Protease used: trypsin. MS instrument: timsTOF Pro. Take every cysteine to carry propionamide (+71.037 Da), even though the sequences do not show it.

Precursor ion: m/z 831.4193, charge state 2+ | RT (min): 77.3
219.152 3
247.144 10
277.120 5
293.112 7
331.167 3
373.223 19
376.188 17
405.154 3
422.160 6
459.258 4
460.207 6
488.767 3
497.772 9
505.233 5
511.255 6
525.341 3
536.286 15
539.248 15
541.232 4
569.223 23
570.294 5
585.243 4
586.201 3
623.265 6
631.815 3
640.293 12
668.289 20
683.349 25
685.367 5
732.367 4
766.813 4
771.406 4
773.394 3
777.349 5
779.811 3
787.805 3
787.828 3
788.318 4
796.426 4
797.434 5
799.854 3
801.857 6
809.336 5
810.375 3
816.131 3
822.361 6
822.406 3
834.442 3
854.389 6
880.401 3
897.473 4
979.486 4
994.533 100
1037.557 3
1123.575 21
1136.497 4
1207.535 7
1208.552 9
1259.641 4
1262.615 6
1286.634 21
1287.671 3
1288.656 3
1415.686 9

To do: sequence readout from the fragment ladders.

The 2+ precursor ion, m/z 831.4193, has neutral mass 1660.824 Da.

Series: y; read from: C-terminus; start: water plus a proton (19.018):
y ion 373.223: +354.205 = a stretch that the mass alone does not identify
y ion 536.286: +163.063 = Y
y ion 683.349: +147.063 = F
y ion 796.426: +113.077 = L/I
y ion 897.473: +101.047 = T
y ion 994.533: +97.060 = P
y ion 1123.575: +129.042 = E
y ion 1286.634: +163.059 = Y
y ion 1415.686: +129.052 = E
Gap from the last y ion to MH+: 246.15 = a gap that fits F + V (order open)

b ions: N-terminus first, starting mass one proton (1.007):
b2 247.144: +246.137 = a gap that fits F + V (order open)
b3 376.188: +129.044 = E
b4 539.248: +163.060 = Y
b5 668.289: +129.041 = E
b ion 979.486: +311.197 = a stretch that the mass alone does not identify

The steps fix [246.137 Da]EYEPTLFY[354.205 Da], where a mass stands for residues that they leave open. L is written for L/I.

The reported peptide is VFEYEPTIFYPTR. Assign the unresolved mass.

VF weighs 246.137, for the gap of 246.137.
PTR weighs 354.202, for the gap of 354.205.
Peptide mass: 1660.814 Da (calculated).

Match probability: 99%
Peak annotations:
a2	219.152
b2	247.144
internal FE	277.120
internal EY	293.112
y3	373.223
b3	376.188
internal PTIF	459.258
y8-H2O++	488.767
y8++	497.772
a4	511.255
y4	536.286
b4	539.248
internal FEYE	569.223
a5	640.293
b5	668.289
y5	683.349
y6	796.426
precursor-H2O++	822.406
y7	897.473
b8	979.486
y8	994.533
y9	1123.575
y10	1286.634
y11	1415.686
Probably mixed in: VQLIAMDLPM(ox)VSGDR (2+), giving b5 525.341, b7 771.406, y7 777.349, y11 1207.535